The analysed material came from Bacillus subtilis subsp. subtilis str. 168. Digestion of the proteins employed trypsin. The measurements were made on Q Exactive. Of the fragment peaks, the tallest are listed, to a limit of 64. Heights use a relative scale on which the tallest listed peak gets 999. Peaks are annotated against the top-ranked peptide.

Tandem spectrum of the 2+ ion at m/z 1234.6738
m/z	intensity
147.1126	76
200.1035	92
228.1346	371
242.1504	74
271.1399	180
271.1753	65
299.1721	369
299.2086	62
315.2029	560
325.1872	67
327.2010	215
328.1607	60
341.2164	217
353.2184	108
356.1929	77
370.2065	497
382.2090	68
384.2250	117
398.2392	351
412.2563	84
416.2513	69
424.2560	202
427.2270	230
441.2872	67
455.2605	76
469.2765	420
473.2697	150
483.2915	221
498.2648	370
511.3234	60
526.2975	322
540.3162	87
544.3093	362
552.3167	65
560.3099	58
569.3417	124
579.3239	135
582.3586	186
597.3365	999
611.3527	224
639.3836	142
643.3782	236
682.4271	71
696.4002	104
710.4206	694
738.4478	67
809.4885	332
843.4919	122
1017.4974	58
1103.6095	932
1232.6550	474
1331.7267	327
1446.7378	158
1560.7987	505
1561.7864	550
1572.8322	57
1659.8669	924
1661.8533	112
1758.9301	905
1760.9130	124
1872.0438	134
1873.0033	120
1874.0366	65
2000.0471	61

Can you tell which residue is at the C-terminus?
K, that is, lysine.

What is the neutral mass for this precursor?
2467.333 Da, found by subtracting 1.00728 from the m/z and multiplying the difference by 2.

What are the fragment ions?
- 147.1126: y1
- 315.2029: y3
- 416.2513: y4
- 473.2697: y5
- 544.3093: y6
- 643.3782: y7
- 843.4919: y9
- 1103.6095: y11
- 1232.6550: y12
- 1331.7267: y13
- 1446.7378: y14
- 1560.7987: y15
- 1659.8669: y16
- 1758.9301: y17
- 228.1346: b3
- 327.2010: b4
- 398.2392: b5
- 469.2765: b6
- 526.2975: b7
- 597.3365: b8
- 710.4206: b9
- 809.4885: b10
- 455.2605: y5-H2O
- 579.3239: b8-H2O
- 299.2086: a4
- 569.3417: a8
- 682.4271: a9
- 200.1035: internal AAG
- 242.1504: internal VAA
- 271.1399: internal AAGA
- 299.1721: internal VAAG
- 341.2164: internal AVVA
- 560.3099: internal PYTVV

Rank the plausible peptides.
GAVVAAGAIVVNDVEPYTVVAGTPAK (high, 99%)

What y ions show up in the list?
y1, y3, y4, y5, y6, y7, y9, y11, y12, y13, y14, y15, y16 and y17.

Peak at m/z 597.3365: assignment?
The peak at m/z 597.3365 belongs to b8, i.e. the first 8 residues (GAVVAAGA), charge 1+.